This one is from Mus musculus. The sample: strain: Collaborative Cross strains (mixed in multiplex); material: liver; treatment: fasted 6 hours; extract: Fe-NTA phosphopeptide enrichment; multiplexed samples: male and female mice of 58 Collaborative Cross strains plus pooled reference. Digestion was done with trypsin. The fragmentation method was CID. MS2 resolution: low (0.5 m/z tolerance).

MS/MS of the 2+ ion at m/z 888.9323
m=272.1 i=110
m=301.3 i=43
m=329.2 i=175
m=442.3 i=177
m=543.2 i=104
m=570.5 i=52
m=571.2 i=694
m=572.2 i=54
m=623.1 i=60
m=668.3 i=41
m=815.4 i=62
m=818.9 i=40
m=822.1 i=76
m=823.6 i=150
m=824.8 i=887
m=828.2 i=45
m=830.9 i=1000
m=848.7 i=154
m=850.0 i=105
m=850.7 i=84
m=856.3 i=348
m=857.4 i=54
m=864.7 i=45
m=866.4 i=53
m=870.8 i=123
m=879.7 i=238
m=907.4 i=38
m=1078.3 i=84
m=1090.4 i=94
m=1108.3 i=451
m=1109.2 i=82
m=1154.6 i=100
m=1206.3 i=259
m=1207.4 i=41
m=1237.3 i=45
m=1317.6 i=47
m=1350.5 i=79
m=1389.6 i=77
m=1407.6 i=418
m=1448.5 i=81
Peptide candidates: {"[TMT6plex]-VIEPPAASC[Carbamidomethyl]PSS[Phospho]PR": 0.90, "[TMT6plex]-VIEPPAASC[Carbamidomethyl]PS[Phospho]SPR": 0.05}
The fragments leave the site open.
Elemental formula: C70[13C]4H123N19[15N]O26PS
Monoisotopic mass: 1775.8480 Da
Precursor error: +1.1 ppm
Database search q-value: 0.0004
Source protein: Ral guanine nucleotide dissociation stimulator-like 3 (Rgl3, Q3UYI5)
Taxon: Mus musculus
Order taken from the database: P4-A7, S8-C9, P10-S12, P13-R14
Interpreted peaks for the first candidate: 272.1: y(2) | 301.3: a(1) | 329.2: b(1) | 442.3: b(2) | 543.2: a(3) | 571.2: b(3) | 572.2: b(3) M+1 | 623.1: y(5) | 879.7: precursor-H2O++ | 907.4: b(7) | 1108.3: y(11)-H3PO4 | 1109.2: y(11)-H3PO4 M+1 | 1154.6: b(9) | 1206.3: y(11) | 1207.4: y(11) M+1 | 1317.6: y(12)-H2O | 1350.5: y(13)-H3PO4 | 1407.6: b(12)-H3PO4 | 1448.5: y(13)